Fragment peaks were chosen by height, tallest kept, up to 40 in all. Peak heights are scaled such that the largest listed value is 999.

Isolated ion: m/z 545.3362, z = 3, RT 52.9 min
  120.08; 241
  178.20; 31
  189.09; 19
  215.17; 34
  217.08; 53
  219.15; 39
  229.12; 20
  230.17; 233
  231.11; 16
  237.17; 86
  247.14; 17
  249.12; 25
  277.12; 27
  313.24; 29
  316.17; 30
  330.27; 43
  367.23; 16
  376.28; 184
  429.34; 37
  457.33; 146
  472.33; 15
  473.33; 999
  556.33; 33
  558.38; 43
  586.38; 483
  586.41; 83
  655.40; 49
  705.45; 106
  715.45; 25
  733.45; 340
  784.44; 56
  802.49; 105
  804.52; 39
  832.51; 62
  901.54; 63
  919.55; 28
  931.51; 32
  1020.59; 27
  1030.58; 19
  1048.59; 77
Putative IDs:
1. K(tmt)VEFVSELPK(tmt) (prob. 95%)
Backbone bonds with an ion: 8 of 9
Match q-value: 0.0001
Protein: Acyl-coenzyme A synthetase ACSM1, mitochondrial (Acsm1, Q91VA0)
Protein positions: 545-554
Taxon: Mus musculus
Precursor neutral mass: 1632.987 Da
Assigned peaks:
* 376.28 = y1
* 473.33 = y2
* 237.17 = y2++
* 586.41 = y3
* 715.45 = y4
* 802.49 = y5
* 457.33 = b2
* 586.38 = b3
* 733.45 = b4
* 367.23 = b4++
* 832.51 = b5
* 919.55 = b6
* 1048.59 = b7
* 901.54 = b6-H2O
* 1030.58 = b7-H2O
* 330.27 = a1
* 429.34 = a2
* 558.38 = a3
* 705.45 = a4
* 804.52 = a5
* 1020.59 = a7
* 189.09 = int. SE-CO
* 217.08 = int. SE
* 219.15 = int. FV-CO
* 229.12 = int. VE
* 247.14 = int. FV
* 249.12 = int. EF-CO
* 277.12 = int. EF
* 120.08 = imm F
* 230.17 = tag ion

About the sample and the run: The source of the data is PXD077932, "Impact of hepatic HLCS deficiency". Species: Mus musculus. The sample: run type: fraction series; material: liver; genotype: Hlcs floxed; time: 24 h fasted; tmt mix: eGFP-injected control and iCre-injected Hlcs liver knockout; fraction: 4. The digest was prepared with trypsin. The instrument in this experiment was Orbitrap Fusion Lumos; ions were fragmented by HCD.